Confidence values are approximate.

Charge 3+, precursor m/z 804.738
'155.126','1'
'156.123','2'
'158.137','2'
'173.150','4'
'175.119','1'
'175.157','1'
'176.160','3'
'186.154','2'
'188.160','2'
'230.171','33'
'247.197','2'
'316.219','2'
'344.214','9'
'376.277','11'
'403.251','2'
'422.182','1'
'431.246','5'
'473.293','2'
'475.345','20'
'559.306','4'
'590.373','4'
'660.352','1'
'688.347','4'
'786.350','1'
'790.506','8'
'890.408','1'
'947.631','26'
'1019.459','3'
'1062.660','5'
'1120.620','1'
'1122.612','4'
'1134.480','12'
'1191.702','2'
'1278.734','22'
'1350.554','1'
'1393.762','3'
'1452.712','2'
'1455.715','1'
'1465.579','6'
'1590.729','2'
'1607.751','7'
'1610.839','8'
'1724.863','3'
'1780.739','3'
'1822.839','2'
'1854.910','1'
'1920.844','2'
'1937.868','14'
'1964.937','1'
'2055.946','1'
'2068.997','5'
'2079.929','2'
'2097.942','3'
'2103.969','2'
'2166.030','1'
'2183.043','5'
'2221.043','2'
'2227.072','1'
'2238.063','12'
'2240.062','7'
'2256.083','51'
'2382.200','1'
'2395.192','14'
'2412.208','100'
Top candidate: [TMT6plex]-NSQEDSEDSEDK[TMT6plex]DVK[TMT6plex] (secure, 99%)
Mods: a TMT 6/10/11-plex tag on the N-terminus, a TMT 6/10/11-plex tag on K12 and a TMT 6/10/11-plex tag on K15; Elemental formula: C90[13C]12H165N22[15N]3O41; Monoisotopic mass: 2411.1908 Da; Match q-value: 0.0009; Protein: Nuclear ubiquitous casein and cyclin-dependent kinase substrate 1 (NUCKS1, Q9H1E3); Species: Homo sapiens; Residues the ladder does not order: D5-S6
Peak identities: y1 376.28, y2 475.35, y3 590.37, y4 947.63, y5 1062.66, y6 1191.70, y7 1278.73, y8 1393.76, y11 1724.86, y14 2069.00, b1 344.21, b2 431.25, b3 559.31, b4 688.35, b6 890.41, b7 1019.46, b8 1134.48, b10 1350.55, b11 1465.58, b12 1822.84, b13 1937.87, y13-NH3 1964.94, b5-NH3 786.35, b13-NH3 1920.84, a1 316.22, a2 403.25, a4 660.35, precursor 2412.21, whole tag 230.17

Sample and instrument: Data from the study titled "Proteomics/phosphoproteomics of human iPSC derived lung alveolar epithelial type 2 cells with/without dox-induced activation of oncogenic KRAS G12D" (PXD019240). Source organism: Homo sapiens. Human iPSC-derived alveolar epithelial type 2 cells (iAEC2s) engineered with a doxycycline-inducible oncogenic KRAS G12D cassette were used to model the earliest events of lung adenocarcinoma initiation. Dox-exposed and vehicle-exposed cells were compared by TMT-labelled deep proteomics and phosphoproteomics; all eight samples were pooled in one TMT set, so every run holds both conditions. Conditions of this sample: strain: iPSC line with NKX2-1 GFP and SFTPC tdTomato reporters; material: iPSC-derived alveolar epithelial type 2 cells; genotype: doxycycline-inducible KRAS G12D in AAVS1; extract: whole proteome; tmt mix: doxycycline vs vehicle. The protein sample was treated with trypsin for digestion. Data were collected on Q Exactive HF-X. Fragment peaks have been charge-reduced to 1+ wherever their charge could be determined.